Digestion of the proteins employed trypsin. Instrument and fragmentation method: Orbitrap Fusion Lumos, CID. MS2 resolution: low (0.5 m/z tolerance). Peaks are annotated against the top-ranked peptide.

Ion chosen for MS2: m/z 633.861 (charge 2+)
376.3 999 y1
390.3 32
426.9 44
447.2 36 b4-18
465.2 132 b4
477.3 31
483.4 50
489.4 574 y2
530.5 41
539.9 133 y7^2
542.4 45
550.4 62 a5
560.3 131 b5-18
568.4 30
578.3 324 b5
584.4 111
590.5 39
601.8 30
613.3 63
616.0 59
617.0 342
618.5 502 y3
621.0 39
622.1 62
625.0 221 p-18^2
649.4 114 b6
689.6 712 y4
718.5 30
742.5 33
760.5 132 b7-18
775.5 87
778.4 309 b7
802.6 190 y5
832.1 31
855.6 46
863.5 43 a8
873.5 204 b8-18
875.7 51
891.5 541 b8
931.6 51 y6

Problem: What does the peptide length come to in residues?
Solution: The peptide is 9 residues long.

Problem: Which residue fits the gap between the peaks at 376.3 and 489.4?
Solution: A difference of 113.1 is observed; it matches leucine or isoleucine (L/I), residue mass 113.1.

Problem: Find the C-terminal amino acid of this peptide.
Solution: Lysine (K).

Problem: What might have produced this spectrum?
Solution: TSFEIAELK[TMT6plex]
Chance of being right: 99%